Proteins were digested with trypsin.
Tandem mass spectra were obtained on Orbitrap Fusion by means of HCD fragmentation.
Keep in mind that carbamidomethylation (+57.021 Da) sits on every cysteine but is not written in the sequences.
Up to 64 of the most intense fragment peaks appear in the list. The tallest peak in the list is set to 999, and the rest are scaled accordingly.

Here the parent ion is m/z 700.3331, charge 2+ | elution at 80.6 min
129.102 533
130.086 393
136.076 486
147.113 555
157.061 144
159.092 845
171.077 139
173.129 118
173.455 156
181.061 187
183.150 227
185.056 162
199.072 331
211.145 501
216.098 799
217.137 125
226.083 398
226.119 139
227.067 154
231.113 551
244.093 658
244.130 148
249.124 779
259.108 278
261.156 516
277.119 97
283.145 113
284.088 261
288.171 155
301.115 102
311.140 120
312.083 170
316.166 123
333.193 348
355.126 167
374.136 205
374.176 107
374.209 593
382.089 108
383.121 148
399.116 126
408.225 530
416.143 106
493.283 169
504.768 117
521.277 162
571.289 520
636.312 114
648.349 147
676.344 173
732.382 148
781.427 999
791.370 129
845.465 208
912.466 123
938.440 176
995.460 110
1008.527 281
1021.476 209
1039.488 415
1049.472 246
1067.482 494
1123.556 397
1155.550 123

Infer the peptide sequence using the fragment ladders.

Precursor (2+) at m/z 700.3331: neutral mass 1398.652 Da.

With water plus a proton (19.018) as the starting point, the y ladder from the C-terminus reads:
y1 147.113: +128.095 = K
y2 333.193: +186.080 = W
y ion 732.382: +399.189 = a gap, not read here
y ion 845.465: +113.083 = L/I
y ion 1008.527: +163.062 = Y
y ion 1123.556: +115.029 = D
What is left from the last y ion to MH+: 276.10 = possibly E + F

b-ion series, N-terminus onward, starting at 1.007 (a proton):
b2 277.119: +276.112 = possibly E + F
b ion 938.440: +661.321 = a gap, not read here
b ion 1067.482: +129.042 = E
Delta (MH+ - H2O - last b): 314.17 = possibly K + W

Joining the ladders at b 938.440 and y 732.382: 270.16 = possibly N + R

Sequence with mass gaps: <gap 276.112>DYL<gap 270.16>EWK. Leu and Ile weigh the same, so both are written L.

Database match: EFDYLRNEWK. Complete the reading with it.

Gap 276.112 -> EF (276.111)
Gap 270.16 -> RN (270.144)
Whole peptide: calculated 1398.657 Da, measured 1398.652.

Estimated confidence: 99%
Assignments: 129.102 [y1-H2O], 130.086 [y1-NH3], 136.076 [Imm-Y], 147.113 [y1], 159.092 [Imm-W], 249.124 [a2], 259.108 [b2-H2O], 277.119 [b2], 316.166 [y2-NH3], 333.193 [y2], 374.136 [b3-H2O], 504.768 [y7 2+], 732.382 [y5], 845.465 [y6], 938.440 [b7], 1008.527 [y7], 1039.488 [a8], 1049.472 [b8-H2O], 1067.482 [b8], 1123.556 [y8]
Probably mixed in: NEGDAMPLYFNK [z=2] - 244.093 [b2], 261.156 [y2], 301.115 [b3], 408.225 [y3], 416.143 [b4], 571.289 [y4], 781.427 [y6], 912.466 [y7], 1155.550 [y10]